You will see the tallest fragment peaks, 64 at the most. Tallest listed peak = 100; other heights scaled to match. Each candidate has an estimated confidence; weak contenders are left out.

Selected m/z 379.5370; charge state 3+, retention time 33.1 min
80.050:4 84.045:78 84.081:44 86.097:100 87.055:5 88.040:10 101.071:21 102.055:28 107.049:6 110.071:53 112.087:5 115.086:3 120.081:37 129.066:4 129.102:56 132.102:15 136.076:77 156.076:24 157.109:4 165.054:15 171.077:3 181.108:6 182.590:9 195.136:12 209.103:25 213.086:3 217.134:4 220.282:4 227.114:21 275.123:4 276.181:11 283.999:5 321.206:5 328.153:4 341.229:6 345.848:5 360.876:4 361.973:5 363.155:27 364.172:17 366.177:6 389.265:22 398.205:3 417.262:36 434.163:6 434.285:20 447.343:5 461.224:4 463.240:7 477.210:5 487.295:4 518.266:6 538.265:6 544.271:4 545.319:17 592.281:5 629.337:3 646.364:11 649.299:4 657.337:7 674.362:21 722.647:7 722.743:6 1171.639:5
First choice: RFIQEVHAH - confident
Modified residues: none; Precursor error: +0.4 ppm; Share of listed intensity explained: 57%; Bond coverage: 6 of 8; From protein: Tyrosine-protein phosphatase non-receptor type 23 (PTPN23, Q9H3S7); Residues: 1369-1377; Protein's organism: Homo sapiens; Observed mass: 1135.589 Da; Order taken from the database: R1-I3
Identified fragments: [(86.097, "imm. L/I"), (84.045, "imm. E-H2O"), (110.071, "imm. H"), (120.081, "imm. F"), (417.262, "b_3"), (102.055, "imm. E"), (209.103, "y_2-H2O"), (156.076, "y_1"), (389.265, "a_3"), (227.114, "y_2"), (101.071, "imm. Q"), (674.362, "b_5"), (545.319, "b_4"), (364.172, "y_3"), (646.364, "a_5"), (276.181, "a_2"), (182.590, "y_3++"), (657.337, "b_5-NH3"), (463.240, "y_4"), (366.177, "EVH internal"), (592.281, "y_5"), (112.087, "imm. R-NH3")]

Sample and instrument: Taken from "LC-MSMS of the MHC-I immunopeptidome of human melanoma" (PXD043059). organism=Homo sapiens. Experimental condition: extract: MHC class I immunoprecipitated peptides. Protease: none. The measurements were made on orbitrap.